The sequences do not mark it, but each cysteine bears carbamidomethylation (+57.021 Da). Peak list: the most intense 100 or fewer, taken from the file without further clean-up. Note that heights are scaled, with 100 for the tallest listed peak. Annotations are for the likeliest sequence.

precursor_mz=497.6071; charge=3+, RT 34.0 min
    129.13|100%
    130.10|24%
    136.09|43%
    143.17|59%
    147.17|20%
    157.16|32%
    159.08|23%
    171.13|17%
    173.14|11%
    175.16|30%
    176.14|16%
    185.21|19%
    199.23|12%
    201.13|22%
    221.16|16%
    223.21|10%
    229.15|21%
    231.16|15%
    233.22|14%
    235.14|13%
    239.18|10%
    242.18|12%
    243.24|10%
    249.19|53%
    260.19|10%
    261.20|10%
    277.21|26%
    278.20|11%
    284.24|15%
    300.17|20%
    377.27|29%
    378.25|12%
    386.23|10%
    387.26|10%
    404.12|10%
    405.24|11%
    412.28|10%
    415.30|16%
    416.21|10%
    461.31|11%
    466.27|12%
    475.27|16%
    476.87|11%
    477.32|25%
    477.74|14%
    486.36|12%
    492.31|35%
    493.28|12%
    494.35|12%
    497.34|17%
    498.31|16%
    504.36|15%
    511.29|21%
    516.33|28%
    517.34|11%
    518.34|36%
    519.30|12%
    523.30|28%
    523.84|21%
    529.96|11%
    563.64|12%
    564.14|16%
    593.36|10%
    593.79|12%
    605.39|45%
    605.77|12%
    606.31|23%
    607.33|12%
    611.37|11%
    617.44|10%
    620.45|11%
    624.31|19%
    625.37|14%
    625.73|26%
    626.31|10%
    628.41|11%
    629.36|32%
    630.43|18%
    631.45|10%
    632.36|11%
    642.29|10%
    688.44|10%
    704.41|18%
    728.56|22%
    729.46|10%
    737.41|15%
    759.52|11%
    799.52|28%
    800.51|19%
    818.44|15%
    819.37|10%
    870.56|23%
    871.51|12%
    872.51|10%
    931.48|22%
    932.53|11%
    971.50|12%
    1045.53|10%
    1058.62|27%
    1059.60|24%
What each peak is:
- y1 +K, 147.17
- y2 +M, 278.20
- y3 +H, 415.30
- y4 +T, 516.33
- y5 +I, 629.36
- y6 +V, 728.56
- y7 +A, 799.52
- y8 +A, 870.56
- y9 +T, 971.50
- y9²⁺, 486.36
- y10 +S, 1058.62
- b2 +GV, 157.16
- y2-H2O, 260.19
- a2 or y1-H2O, 129.13
- y10²⁺ or b11-H2O²⁺, 529.96
- y11²⁺ or y5-H2O, 611.37
- imm Y, 136.09
- y4 13C, 517.34
- y5 13C, 630.43
- y6 13C, 729.46
- y8 13C, 871.51
Possible sequences:
- GVLYSTAAVITHMK (very high)
Modified residues: none; Formula: C67H111N17O19S; Monoisotopic mass: 1489.7963 Da; Share of listed intensity explained: 27%; Bond coverage: 11 of 13; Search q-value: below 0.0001; Organism: Nitrosopumilus maritimus; Neutral mass: 1489.799 Da

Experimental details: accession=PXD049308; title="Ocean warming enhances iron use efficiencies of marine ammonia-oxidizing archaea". Sampled organism(s): Nitrosopumilus maritimus SCM1. Sample details: strain: SCM1; material: whole cells; medium: trace metal clean medium with 1 mM ammonia. Cleaved with trypsin. Run on Orbitrap Fusion. The fragment scans are low resolution (about ±0.5 m/z).